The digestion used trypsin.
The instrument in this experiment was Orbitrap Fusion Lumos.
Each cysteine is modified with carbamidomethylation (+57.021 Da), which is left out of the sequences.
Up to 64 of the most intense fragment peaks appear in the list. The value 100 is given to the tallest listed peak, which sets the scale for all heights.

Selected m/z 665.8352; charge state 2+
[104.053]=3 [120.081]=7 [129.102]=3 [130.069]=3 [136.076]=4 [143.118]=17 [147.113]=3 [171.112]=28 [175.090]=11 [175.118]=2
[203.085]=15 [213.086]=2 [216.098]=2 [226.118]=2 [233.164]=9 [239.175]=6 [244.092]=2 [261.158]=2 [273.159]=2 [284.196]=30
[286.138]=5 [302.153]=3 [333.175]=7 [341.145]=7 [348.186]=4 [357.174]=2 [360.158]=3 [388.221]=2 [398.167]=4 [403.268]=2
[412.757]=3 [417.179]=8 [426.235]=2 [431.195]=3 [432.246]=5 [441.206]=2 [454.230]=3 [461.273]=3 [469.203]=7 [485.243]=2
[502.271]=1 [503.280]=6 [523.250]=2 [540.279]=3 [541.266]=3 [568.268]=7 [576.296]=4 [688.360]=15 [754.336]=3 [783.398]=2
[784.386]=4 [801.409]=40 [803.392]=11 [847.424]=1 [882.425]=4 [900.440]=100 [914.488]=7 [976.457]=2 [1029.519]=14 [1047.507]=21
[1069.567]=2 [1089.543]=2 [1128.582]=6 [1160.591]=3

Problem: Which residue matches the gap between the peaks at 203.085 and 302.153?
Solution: The gap is 99.068, which matches valine (V), residue mass 99.068.

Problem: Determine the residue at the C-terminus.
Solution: Residue: lysine (K).

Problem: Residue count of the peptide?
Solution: It has 12 residues.

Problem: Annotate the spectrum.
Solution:
104.053,Imm-M
129.102,y1-H2O
147.113,y1
175.090,a2
203.085,b2
261.158,y2
286.138,internal AVD
302.153,b3
341.145,internal PQD
348.186,y3
357.174,internal QDI
417.179,b4
454.230,internal DLPQ
461.273,y4
576.296,y5
783.398,y7-H2O
784.386,y7-NH3
801.409,y7
914.488,y8
1029.519,y9
1128.582,y10

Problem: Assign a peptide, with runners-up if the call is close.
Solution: MAVDLPQDISNK (very strong)
Probably mixed in: AVLFPDGQAVGEK, charge 2, m/z 665.85; its peaks: b2 171.112, b3 284.196, y3 333.175, y4 432.246, y5 503.280, y7 688.360, y8 803.392, y9 900.440, y10 1047.507, y11 1160.591